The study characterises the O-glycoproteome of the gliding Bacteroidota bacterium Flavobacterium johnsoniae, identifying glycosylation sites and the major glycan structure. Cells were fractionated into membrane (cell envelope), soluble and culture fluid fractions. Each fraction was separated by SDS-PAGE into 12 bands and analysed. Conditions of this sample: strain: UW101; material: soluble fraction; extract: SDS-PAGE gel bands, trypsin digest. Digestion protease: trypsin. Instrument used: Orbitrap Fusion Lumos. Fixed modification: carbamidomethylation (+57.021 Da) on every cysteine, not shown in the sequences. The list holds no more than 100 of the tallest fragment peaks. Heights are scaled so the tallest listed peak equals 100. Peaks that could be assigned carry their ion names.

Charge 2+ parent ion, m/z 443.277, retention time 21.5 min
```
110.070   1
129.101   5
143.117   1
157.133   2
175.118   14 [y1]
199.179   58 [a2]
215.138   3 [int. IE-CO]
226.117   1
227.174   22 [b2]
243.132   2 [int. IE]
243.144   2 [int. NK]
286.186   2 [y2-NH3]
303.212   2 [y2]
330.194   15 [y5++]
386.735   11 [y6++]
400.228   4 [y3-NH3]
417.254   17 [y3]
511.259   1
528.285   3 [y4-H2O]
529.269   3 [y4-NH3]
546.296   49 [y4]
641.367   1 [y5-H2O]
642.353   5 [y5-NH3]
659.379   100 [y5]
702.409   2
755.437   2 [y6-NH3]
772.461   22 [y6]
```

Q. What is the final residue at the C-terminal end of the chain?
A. R (arginine).

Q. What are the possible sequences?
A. LLIENKR
Confidence: 0.99